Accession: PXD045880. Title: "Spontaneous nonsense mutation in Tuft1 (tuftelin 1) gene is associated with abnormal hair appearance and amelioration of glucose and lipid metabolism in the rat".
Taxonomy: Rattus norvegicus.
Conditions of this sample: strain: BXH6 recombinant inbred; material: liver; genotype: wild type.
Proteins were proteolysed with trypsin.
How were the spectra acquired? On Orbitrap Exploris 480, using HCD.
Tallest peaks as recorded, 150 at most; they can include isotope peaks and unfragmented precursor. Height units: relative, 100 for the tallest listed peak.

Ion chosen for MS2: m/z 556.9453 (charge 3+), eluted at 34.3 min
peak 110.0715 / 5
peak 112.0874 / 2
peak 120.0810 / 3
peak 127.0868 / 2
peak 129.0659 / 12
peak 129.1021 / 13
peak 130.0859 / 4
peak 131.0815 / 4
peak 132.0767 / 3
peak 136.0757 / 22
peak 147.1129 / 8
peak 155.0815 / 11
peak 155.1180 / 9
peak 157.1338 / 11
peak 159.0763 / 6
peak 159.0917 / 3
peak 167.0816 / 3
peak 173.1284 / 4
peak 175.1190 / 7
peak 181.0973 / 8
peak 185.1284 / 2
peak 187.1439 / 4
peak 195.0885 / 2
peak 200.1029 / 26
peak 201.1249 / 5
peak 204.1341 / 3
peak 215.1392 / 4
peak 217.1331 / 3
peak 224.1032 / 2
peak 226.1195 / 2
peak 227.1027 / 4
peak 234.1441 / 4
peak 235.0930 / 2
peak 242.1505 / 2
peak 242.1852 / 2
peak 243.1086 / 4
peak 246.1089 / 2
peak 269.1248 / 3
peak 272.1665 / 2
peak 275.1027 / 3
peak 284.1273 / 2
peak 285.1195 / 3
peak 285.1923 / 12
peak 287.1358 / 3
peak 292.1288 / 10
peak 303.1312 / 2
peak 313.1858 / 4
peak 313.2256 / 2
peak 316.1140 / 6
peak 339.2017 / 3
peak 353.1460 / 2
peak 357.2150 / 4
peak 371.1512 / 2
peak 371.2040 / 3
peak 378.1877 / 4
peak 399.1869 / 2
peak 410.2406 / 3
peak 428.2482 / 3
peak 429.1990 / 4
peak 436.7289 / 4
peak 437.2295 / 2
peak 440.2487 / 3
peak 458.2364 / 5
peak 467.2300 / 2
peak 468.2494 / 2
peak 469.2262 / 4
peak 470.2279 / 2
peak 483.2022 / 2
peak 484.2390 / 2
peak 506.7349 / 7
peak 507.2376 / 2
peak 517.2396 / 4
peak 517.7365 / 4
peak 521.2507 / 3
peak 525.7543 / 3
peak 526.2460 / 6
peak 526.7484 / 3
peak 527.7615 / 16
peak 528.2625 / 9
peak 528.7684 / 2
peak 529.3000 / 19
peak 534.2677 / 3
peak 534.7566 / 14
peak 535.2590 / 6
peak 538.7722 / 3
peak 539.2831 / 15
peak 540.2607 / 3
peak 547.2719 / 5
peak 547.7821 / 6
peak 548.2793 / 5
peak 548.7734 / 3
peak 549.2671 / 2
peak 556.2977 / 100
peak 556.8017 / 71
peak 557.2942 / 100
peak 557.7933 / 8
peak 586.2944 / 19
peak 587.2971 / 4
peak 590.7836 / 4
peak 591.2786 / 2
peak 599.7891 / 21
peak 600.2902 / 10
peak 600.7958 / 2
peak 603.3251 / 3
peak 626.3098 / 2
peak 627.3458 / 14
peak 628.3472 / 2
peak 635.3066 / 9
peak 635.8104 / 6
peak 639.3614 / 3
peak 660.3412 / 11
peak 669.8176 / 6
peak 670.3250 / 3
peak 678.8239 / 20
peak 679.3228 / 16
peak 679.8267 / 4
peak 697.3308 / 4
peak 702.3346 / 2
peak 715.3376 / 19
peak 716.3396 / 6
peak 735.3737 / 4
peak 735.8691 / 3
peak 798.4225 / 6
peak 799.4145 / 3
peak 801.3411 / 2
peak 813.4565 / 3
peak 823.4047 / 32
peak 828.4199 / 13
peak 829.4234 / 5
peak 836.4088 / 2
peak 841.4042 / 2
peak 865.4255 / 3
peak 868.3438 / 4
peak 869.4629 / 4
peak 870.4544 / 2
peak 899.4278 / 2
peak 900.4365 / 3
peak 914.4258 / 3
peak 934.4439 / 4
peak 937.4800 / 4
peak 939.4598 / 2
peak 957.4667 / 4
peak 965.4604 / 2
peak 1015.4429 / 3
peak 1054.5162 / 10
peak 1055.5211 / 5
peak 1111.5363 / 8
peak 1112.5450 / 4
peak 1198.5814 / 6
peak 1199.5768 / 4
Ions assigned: b3+ at 200.1029 | y12++ at 599.7891 | y14++ at 678.8239 | y6+ at 586.2944 | y7+ at 715.3376 | y14++ isotope at 679.3228 | y10++ at 527.7615 | y8+ at 828.4199 | y1-H2O+ at 129.1021 | b2+ at 129.0659 | a4+ at 285.1923 | GP internal at 155.0815 | AI-CO internal at 157.1338 | y12++ isotope at 600.2902 | y10+ at 1054.5162 | y13++ at 635.3066 | y10++ isotope at 528.2625 | y1+ at 147.1129 | y11+ at 1111.5363 | SA internal at 159.0763 | y7+ isotope at 716.3396 | y14-H2O++ at 669.8176 | y13++ isotope at 635.8104 | y4+ at 458.2364 | imm H at 110.0715 | y11-H2O++ at 547.2719 | y10+ isotope at 1055.5211 | y8+ isotope at 829.4234 | IS internal at 201.1249 | y9+ at 957.4667 | y6+ isotope at 587.2971 | y2+ at 234.1441 | IS-CO internal at 173.1284 | y1-NH3+ at 130.0859 | SA-CO internal at 131.0815 | PE internal at 227.1027 | y12-H2O++ at 590.7836 | PELE internal at 469.2262 | y7-H2O+ at 697.3308 | b4+ at 313.1858 | ELEG internal at 429.1990 | y14++ 2nd isotope at 679.8267 | y11+ isotope at 1112.5450 | y14-H2O++ isotope at 670.3250 | y3+ at 371.2040 | y12++ 2nd isotope at 600.7958 | AI internal at 185.1284 | GAI internal at 242.1505 | y9-H2O+ at 939.4598 | SAS internal at 246.1089 | PELE internal isotope at 470.2279 | GP-CO internal at 127.0868 | b10+ at 841.4042 | y10++ 2nd isotope at 528.7684 | SASG internal at 303.1312
Assignment: AGAISASGPELEGASHSK (0.99)
Modifications: none
Elemental formula: C69H113N21O27
Monoisotopic mass: 1667.8115 Da
Share of listed intensity explained: 37%
Bond coverage: 15 of 17
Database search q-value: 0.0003
Measured neutral mass: 1667.814 Da
Stretches of unproven order: A1-G2, G13-A14